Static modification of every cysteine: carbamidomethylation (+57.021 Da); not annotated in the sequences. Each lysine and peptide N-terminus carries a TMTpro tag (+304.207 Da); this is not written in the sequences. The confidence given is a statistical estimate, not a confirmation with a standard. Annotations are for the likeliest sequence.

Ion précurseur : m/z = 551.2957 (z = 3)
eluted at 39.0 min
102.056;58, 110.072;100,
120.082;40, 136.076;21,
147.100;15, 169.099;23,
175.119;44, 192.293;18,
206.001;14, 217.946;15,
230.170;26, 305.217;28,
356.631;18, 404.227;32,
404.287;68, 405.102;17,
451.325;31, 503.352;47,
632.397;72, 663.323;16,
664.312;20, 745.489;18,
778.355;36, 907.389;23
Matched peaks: y1 (175.119); y3 (404.227); y5 (663.323); y6 (778.355); y7 (907.389); b1 (404.287); b2 (503.352); b3 (632.397); b4 (745.489); imm(E) (102.056); whole tag (305.217)
Peptide call: VVELEDCVTQR
Estimated confidence: 99%
Next best: none
PTMs: only the fixed ones
Molecular formula: C63[13C]7H119N17[15N]2O24S
Calculated mass: 1650.8572 Da
Precursor mass error: +4.9 ppm
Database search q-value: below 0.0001
Protein's organism: Mus musculus
Order not shown by the fragments: C7-V8, T9-Q10

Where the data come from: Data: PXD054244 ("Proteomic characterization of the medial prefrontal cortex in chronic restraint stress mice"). The sample analysed here came from Mus musculus. Conditions of this sample: material: medial prefrontal cortex. The sample was digested using trypsin. Note that the instrument was Orbitrap Fusion Lumos.